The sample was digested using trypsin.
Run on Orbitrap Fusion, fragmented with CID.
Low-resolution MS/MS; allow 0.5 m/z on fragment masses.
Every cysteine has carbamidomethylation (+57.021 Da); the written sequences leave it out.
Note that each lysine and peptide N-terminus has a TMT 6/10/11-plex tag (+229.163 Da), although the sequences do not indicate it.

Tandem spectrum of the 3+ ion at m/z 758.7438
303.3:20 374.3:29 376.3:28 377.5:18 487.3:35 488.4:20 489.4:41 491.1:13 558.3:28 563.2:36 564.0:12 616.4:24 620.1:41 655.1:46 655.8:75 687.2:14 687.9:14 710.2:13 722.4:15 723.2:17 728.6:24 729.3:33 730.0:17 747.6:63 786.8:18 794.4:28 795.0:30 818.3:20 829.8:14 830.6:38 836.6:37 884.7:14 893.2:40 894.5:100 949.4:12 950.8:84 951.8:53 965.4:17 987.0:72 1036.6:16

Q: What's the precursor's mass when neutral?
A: 2273.210 Da, which is the difference m/z − 1.00728 multiplied by 3.

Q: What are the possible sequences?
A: GSLAPAGAGDVLAFMAELAQR (confidence 0.99)

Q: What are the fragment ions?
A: 303.3 -> y2, 616.4 -> y5, 818.3 -> y7, 965.4 -> y8, 1036.6 -> y9, 558.3 -> b4, 563.2 -> b11²⁺, 620.1 -> b12²⁺, 655.8 -> b13²⁺, 729.3 -> b14²⁺, 794.4 -> b15²⁺, 987.0 -> b19²⁺, 374.3 -> y3 or b2, 487.3 -> y4 or b3, 894.5 -> y18²⁺ or b17²⁺, 950.8 -> y19²⁺ or b18²⁺

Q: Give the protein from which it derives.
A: Conserved oligomeric Golgi complex subunit 5 (PAPYR_1184, A0ABQ8UU06), residues 770 to 790.

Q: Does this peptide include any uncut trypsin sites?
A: None present.